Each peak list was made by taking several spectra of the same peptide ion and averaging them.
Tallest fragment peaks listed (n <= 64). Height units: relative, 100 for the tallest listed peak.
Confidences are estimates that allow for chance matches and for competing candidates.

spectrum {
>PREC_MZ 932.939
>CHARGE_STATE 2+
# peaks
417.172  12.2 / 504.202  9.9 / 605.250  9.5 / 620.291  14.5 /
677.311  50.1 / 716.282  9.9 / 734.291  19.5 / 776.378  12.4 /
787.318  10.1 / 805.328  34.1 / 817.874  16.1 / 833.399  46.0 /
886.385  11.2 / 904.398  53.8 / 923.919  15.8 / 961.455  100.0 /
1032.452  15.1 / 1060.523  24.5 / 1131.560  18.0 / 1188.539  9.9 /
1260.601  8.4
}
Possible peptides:
* MVGESTEAVGAGVGGGSSGQK: almost certain, 99%
Mods: none | Elemental formula: C74H125N23O31S | Backbone bonds with an ion: 11 of 20 | Order not fixed by the main ion series: M1-V2, G3-E4, G10-A11, G15-K21
Peaks accounted for:
- 417.172: b4
- 504.202: b5
- 605.250: b6
- 620.291: y7
- 677.311: y8
- 716.282: b7-H2O
- 734.291: b7
- 776.378: y9
- 787.318: b8-H2O
- 805.328: b8
- 817.874: y19++
- 833.399: y10
- 886.385: b9-H2O
- 904.398: b9
- 923.919: p-H2O++
- 961.455: y12
- 1032.452: b11
- 1060.523: y13
- 1131.560: y14
- 1188.539: b13
- 1260.601: y15

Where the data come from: Origin (species): Zea mays. Fragmentation by CID.